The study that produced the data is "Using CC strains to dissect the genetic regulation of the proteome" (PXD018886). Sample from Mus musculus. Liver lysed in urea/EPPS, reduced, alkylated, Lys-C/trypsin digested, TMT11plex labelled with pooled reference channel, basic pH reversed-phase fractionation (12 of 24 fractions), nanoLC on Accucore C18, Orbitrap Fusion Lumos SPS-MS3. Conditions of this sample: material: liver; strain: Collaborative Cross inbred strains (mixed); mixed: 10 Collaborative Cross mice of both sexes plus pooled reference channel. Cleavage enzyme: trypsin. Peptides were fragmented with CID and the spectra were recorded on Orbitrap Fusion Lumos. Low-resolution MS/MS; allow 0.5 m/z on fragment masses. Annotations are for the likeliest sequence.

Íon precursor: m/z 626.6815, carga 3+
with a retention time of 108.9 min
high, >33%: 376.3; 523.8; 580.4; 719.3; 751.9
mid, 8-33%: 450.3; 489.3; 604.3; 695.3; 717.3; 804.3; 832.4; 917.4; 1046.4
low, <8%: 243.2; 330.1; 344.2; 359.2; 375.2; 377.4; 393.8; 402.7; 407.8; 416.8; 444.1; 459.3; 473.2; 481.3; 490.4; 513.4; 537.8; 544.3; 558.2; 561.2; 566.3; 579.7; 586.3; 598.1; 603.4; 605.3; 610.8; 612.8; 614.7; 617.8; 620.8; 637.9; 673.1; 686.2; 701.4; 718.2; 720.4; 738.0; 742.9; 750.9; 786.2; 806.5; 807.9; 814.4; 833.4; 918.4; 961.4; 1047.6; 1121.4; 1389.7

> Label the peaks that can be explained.
376.3 -> y1 +K[+229.1629] | 489.3 -> y2 +L | 604.3 -> y3 +D | 719.3 -> y4 +D | 832.4 -> y5 +I | 416.8 -> y5^2 | 961.4 -> y6 +E | 481.3 -> y6^2 | 717.3 -> b4 | 804.3 -> b5 +S | 917.4 -> b6 +L | 459.3 -> b6^2 | 1046.4 -> b7 +E | 523.8 -> b7^2 | 580.4 -> b8^2 +I | 1389.7 -> b10 +DD | 695.3 -> b10^2 | 751.9 -> b11^2 +L | 701.4 -> y4-18 | 814.4 -> y5-18 | 450.3 -> b6-18^2 | 686.2 -> b10-18^2 | 742.9 -> b11-18^2 | 377.4 -> y1 isotope | 490.4 -> y2 isotope | 605.3 -> y3 isotope | 718.2 -> b4 isotope | 720.4 -> y4 isotope | 833.4 -> y5 isotope | 918.4 -> b6 isotope | 1047.6 -> b7 isotope

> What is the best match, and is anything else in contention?
[+229.1629]-DVC[+57.0215]ISLEIDDLK[+229.1629] - high

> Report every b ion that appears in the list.
b4, b5, b6, b7, b8, b10 and b11.

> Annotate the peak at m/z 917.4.
The peak at m/z 917.4 is assigned to b6, which represents the first 6 residues (DVCISL), charge 1+.

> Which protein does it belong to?
Eukaryotic translation initiation factor 3 subunit J-A (Eif3j1, Q3UGC7), residues 189 to 200; the same sequence is also encoded elsewhere (other genes: 2).